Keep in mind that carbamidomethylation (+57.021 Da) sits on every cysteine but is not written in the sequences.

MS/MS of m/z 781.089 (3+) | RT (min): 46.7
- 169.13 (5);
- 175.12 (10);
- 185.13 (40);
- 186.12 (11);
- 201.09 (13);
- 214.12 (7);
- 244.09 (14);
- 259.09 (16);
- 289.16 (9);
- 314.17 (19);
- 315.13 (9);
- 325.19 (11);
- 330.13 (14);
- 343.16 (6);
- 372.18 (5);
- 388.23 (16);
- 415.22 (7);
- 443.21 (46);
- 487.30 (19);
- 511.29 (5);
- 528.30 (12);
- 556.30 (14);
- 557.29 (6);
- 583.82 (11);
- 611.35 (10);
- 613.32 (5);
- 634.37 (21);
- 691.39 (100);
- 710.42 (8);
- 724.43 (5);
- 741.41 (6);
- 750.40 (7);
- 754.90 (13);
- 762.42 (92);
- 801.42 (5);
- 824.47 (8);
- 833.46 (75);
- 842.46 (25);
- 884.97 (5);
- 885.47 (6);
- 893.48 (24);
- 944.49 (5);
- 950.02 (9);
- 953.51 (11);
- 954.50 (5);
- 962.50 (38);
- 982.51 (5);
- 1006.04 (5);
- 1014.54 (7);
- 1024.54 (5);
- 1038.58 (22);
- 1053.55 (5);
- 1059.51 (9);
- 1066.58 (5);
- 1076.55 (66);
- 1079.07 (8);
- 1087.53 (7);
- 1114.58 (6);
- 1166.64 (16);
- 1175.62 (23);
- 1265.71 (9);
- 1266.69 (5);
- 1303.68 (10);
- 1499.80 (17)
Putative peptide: IAEEIGKTPVQVNEAAGFVVNR (99%)
Formula: C103H169N29O33 | Explained intensity: 91% | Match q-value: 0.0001 | Observed mass: 2340.245 Da
Assignments:
ion	m/z
y1	175.12
y2	289.16
y3	388.23
y4	487.30
y5	634.37
y6	691.39
y7	762.42
y8	833.46
y9	962.50
y10	1076.55
y11	1175.62
y12	1303.68
y14	1499.80
y14(2+)	750.40
y17(2+)	893.48
y18(2+)	950.02
y19(2+)	1014.54
y20(2+)	1079.07
y21(2+)	1114.58
b2	185.13
b3	314.17
b4	443.21
b5	556.30
b6	613.32
b7	741.41
b8	842.46
b10	1038.58
b11	1166.64
b11(2+)	583.82
b12	1265.71
b14(2+)	754.90
y9-H2O	944.49
y10-NH3	1059.51
y17-NH3(2+)	884.97
y19-NH3(2+)	1006.04
b10-NH3(2+)	511.29
a4	415.22
a5	528.30
int(GK)	186.12
int(AE)	201.09
int(VN)	214.12
int(NE)	244.09
int(EE)	259.09
int(NEA)	315.13
int(PVQ)	325.19
int(AEE)	330.13
int(VNE)	343.16
int(EEI)	372.18
y17-NH3(2+)+i	885.47

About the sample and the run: Enzyme used for proteolysis: trypsin.